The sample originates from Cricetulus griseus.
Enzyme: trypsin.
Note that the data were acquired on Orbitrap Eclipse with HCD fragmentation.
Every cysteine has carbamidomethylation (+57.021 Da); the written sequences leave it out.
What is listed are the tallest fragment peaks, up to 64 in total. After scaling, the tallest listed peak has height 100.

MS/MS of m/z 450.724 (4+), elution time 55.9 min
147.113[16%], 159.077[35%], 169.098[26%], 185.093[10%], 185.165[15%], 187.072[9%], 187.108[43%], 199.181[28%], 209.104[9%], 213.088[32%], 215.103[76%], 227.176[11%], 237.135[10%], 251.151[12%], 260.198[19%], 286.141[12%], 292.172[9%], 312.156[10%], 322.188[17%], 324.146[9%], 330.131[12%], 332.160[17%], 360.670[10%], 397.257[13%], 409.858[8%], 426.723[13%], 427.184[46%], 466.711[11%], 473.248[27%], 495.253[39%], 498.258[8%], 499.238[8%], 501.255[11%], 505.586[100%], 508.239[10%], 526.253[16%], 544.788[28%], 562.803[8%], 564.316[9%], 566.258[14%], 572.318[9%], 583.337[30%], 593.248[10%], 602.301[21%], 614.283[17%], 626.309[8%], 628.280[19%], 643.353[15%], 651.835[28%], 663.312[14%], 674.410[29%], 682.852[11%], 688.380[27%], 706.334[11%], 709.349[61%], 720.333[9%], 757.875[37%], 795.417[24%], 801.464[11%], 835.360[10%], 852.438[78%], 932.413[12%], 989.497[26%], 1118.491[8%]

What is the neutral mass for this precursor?
Applying (m/z − 1.00728) × 4 yields 1798.867 Da.

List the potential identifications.
  VDAPDVDVHGPDWHLK [confident]

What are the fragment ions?
y1 147.113
y2 260.198
y3 397.257
y4 583.337
y4 2+ 292.172
y6 795.417
y7 852.438
y7 2+ 426.723
y8 989.497
y8 2+ 495.253
y9 2+ 544.788
y10 2+ 602.301
y11 2+ 651.835
y12 2+ 709.349
y13 2+ 757.875
y13 3+ 505.586
b2 215.103
b3 286.141
a2 187.108
DA-CO internal 159.077
AP internal 169.098
PD-CO internal 185.093
DA internal 187.072
PD internal 213.088
VH internal 237.135
HL internal 251.151
PDV internal 312.156
WH internal 324.146
DVD internal 330.131
PDVD internal 427.184
PDVDV internal 526.253
PDVDVH internal 663.312

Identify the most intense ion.
m/z 505.586 is due to y13 3+, that is, the last 13 residues (PDVDVHGPDWHLK), charge 3+.

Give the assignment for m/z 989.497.
The peak at m/z 989.497 comes from y8, that is, the last 8 residues (HGPDWHLK), charge 1+.

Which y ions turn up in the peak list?
y1, y2, y3, y4, y6, y7, y8, y9, y10, y11, y12 and y13.

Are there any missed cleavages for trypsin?
It has none.